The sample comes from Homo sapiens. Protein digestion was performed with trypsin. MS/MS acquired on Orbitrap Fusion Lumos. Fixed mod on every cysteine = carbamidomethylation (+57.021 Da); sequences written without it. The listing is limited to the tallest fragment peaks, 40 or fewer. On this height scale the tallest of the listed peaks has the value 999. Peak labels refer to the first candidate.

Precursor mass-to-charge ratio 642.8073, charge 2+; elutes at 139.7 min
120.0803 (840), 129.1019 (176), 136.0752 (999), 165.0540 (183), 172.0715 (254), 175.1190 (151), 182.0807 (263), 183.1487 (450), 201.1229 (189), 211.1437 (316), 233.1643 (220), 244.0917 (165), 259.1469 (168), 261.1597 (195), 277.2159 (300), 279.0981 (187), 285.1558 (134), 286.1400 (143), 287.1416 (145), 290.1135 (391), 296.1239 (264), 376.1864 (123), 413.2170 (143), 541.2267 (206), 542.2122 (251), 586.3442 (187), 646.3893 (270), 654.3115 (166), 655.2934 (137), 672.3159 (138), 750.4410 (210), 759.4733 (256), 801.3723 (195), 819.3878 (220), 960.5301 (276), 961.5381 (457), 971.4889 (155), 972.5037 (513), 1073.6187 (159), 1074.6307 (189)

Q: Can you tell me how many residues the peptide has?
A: A total of 11 residues.

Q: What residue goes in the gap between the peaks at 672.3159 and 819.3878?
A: The two peaks differ by 147.0719; this matches phenylalanine (F), residue mass 147.0684.

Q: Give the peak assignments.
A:
ion	m/z
y1	182.0807
y2	296.1239
b2	244.0917
b6	672.3159
b7	819.3878
y2-NH3	279.0981
b5-H2O	541.2267
b5-NH3	542.2122
b6-H2O	654.3115
b6-NH3	655.2934
b7-H2O	801.3723
b9-H2O	971.4889
internal GN	172.0715
internal SI	201.1229
internal LF-CO	233.1643
internal LF	261.1597
internal LGN	285.1558
internal DLF	376.1864
imm(F)	120.0803
imm(Y)	136.0752

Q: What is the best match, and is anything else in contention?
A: QDSIDLFLGNY
Confidence: confident, 99%
Runners-up: none